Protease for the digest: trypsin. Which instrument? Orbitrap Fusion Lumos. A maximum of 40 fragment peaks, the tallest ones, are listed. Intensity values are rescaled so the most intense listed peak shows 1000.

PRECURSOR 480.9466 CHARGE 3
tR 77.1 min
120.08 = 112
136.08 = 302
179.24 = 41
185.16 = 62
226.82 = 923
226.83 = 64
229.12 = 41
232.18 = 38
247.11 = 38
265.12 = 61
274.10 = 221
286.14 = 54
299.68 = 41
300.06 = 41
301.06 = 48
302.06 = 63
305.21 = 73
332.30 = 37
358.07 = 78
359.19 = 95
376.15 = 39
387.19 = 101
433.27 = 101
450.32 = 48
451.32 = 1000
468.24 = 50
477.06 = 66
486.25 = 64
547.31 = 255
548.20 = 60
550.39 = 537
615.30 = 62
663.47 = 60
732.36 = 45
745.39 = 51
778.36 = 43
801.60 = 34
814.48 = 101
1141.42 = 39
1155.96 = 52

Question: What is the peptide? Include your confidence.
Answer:
1. TGDIVEYLVK(tmtpro) (prob. 99%)

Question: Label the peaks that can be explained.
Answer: 451.32 y(1), 550.39 y(2), 136.08 immonium Y, 274.10 b(3), 387.19 b(4), 359.19 a(4), 305.21 intact tag, 486.25 b(5), 615.30 b(6), 663.47 y(3), 286.14 int(GDI), 468.24 b(5)-H2O, 778.36 b(7), 229.12 int(DI)

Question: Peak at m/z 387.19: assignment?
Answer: m/z 387.19 = b(4); the first 4 residues (TGDI), charge 1+.